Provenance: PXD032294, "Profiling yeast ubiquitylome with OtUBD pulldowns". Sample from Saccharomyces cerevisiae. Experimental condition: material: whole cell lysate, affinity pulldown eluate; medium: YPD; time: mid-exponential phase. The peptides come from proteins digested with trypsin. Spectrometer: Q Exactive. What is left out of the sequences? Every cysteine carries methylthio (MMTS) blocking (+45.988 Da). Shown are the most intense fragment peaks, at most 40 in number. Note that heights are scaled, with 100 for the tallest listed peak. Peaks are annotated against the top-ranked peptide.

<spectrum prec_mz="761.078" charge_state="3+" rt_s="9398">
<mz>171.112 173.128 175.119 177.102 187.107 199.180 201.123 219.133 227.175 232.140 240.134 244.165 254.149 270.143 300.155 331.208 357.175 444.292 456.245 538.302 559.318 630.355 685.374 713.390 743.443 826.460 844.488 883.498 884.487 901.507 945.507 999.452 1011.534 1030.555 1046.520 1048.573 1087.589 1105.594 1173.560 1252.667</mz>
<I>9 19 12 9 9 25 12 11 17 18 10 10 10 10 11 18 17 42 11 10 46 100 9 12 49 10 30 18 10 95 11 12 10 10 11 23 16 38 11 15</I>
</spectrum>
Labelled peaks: {"175.12": "y1 +R", "232.14": "y2 +G", "331.21": "y3 +V", "444.29": "y4 +I", "559.32": "y5 +D", "630.36": "y6 +A", "743.44": "y7 +L", "1048.57": "y10 +FGT", "1105.59": "y11 +G", "1252.67": "y12 +F", "187.11": "b2 +VS", "901.51": "b10", "884.49": "y9-17", "1030.56": "y10-18", "1087.59": "y11-18", "945.51": "y19-17^2", "270.14": "b3-18", "357.18": "b4-18", "456.25": "b5-18", "713.39": "b8-18", "826.46": "b9-18", "1011.53": "b11-18", "171.11": "internal IG", "173.13": "internal TV-28", "201.12": "internal TV", "300.16": "internal LAD"}
Top candidate: VSTSVGTVIGQFGFGTLADIVGR 0.99
Chemical formula: C102H165N27O32; Bond coverage: 12 of 22; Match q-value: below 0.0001